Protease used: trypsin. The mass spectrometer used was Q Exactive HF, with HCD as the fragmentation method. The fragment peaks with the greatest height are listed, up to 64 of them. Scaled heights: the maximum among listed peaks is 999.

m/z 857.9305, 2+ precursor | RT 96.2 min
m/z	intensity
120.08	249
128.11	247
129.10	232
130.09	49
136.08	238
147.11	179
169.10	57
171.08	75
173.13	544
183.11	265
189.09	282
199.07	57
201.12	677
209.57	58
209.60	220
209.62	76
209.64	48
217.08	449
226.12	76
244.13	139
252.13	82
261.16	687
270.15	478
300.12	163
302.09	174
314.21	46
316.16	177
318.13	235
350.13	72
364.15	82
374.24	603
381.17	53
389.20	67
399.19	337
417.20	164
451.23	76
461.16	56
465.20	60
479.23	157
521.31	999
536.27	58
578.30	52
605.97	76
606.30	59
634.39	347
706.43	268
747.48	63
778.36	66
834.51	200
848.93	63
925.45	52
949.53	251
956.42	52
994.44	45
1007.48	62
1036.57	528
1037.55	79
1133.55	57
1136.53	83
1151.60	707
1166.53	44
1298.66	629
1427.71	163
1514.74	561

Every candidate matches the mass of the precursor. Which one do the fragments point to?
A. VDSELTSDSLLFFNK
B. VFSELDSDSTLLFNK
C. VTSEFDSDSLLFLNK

Candidate C.

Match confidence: 99%
Explained peaks: y_1+ +K at 147.11 | y_2+ +N at 261.16 | y_3+ +L at 374.24 | y_4+ +F at 521.31 | y_5+ +L at 634.39 | y_6+ +L at 747.48 | y_7+ +S at 834.51 | y_8+ +D at 949.53 | y_9+ +S at 1036.57 | y_10+ +D at 1151.60 | y_11+ +F at 1298.66 | y_12+ +E at 1427.71 | y_13+ +S at 1514.74 | b_2+ +VT at 201.12 | b_4+ +SE at 417.20 | y_1-H2O+ at 129.10 | y_1-NH3+ at 130.09 | y_2-NH3+ at 244.13 | b_2-H2O+ at 183.11 | b_3-H2O+ at 270.15 | b_4-H2O+ at 399.19 | a_2+ at 173.13 | a_4+ at 389.20 | prec-H2O++ at 848.93 | internal TS-H2O at 171.08 | internal TS at 189.09 | internal SE-H2O at 199.07 | internal SE at 217.08 | internal TSE-H2O at 300.12 | internal SLL at 314.21 | internal TSE at 318.13 | internal FDS at 350.13 | internal SEF at 364.15 | internal TSEF at 465.20 | imm F at 120.08